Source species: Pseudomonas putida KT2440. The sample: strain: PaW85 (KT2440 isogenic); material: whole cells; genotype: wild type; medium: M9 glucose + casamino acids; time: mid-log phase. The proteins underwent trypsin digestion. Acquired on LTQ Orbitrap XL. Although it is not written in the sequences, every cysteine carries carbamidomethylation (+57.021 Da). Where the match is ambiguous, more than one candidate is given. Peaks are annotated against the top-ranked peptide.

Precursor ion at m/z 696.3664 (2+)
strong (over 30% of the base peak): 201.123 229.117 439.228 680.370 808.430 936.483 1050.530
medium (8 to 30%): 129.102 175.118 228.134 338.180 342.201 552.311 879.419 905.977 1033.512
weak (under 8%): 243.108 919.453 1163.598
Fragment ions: 175.118 (y1); 338.180 (y2); 439.228 (y3); 552.311 (y4); 680.370 (y6); 808.430 (y7); 936.483 (y8); 1050.530 (y9); 229.117 (b2); 342.201 (b3); 919.453 (y8-NH3); 201.123 (a2); 228.134 (LN internal); 243.108 (NQ internal)
Suggested sequence: DLLNQQGALTYR (0.99)
Modifications: none
Chemical formula: C60H98N18O20
Mass error: -1.6 ppm
Bonds covered: 9 of 11
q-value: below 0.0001
Source protein: LPS-assembly protein LptD (lptD, A0A140FVZ0)
Species: Pseudomonas putida
Measured neutral mass: 1390.718 Da